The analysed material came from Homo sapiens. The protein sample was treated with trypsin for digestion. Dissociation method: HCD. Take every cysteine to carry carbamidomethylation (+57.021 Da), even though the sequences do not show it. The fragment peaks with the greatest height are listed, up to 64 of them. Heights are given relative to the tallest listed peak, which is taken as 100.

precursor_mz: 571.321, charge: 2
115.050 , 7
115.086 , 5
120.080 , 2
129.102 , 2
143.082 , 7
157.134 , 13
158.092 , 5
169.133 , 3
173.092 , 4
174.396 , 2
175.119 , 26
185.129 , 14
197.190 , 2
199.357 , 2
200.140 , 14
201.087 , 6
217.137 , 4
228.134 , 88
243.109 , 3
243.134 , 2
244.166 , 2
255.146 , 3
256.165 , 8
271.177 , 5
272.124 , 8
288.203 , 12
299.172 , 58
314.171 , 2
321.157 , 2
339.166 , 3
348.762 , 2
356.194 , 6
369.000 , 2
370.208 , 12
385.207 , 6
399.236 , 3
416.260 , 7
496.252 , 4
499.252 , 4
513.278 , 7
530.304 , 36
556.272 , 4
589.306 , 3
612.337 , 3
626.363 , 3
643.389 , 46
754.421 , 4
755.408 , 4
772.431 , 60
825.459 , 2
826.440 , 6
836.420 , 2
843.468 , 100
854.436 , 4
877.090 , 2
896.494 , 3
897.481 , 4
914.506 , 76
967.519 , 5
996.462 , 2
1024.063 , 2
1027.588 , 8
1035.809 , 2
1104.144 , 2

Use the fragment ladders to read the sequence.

Precursor at m/z 571.321 and 2+, hence neutral mass 1140.627 Da.

y series from the C-terminal end, starting value H2O + H+ (19.018):
y1 175.119: +156.101 = R
y2 288.203: +113.084 = L/I
y3 416.260: +128.057 = Q
y4 530.304: +114.044 = N
y5 643.389: +113.085 = L/I
y6 772.431: +129.042 = E
y7 843.468: +71.037 = A
y8 914.506: +71.038 = A
y9 1027.588: +113.082 = L/I
What remains between the final y ion and the whole peptide (MH+)? 114.05 = maybe N, or G + G

b-ion series, N-terminus onward, starting at 1.007 (a proton):
b? 115.050: +114.043 = maybe N, or G + G
b? 228.134: +113.084 = L/I
b? 299.172: +71.038 = A
b? 370.208: +71.036 = A
b? 499.252: +129.044 = E
b? 612.337: +113.085 = L/I
b? 854.436: +242.099 = a gap (could be N + Q, in either order)
b? 967.519: +113.083 = L/I
From the last b ion up to MH+ less water: 156.11 = R

Result: [gap 114.043]LAAELNQLR, incomplete where a mass is shown. L stands for leucine or isoleucine, which have the same mass.

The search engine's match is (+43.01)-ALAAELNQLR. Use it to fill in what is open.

(+43.01)-A weighs 114.043, for the gap of 114.043.
The peptide's calculated mass is 1140.625 Da.

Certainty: confident
Assigned peaks: 175.12 y1, 288.20 y2, 416.26 y3, 530.30 y4, 643.39 y5, 772.43 y6, 843.47 y7, 914.51 y8, 1027.59 y9, 115.05 b1, 228.13 b2, 299.17 b3, 370.21 b4, 499.25 b5, 612.34 b6, 854.44 b8, 967.52 b9, 158.09 y1-17, 399.24 y3-17, 513.28 y4-17, 626.36 y5-17, 754.42 y6-18, 755.41 y6-17, 825.46 y7-18, 826.44 y7-17, 896.49 y8-18, 897.48 y8-17, 836.42 b8-18, 200.14 a2, 271.18 a3, 115.09 int(AA-28), 143.08 int(AA), 157.13 int(LA-28), 173.09 int(AE-28), 185.13 int(LA), 201.09 int(AE), 243.11 int(NQ), 243.13 int(EL), 256.17 int(LAA), 272.12 int(AAE), 314.17 int(AEL), 356.19 int(LNQ), 385.21 int(LAAE)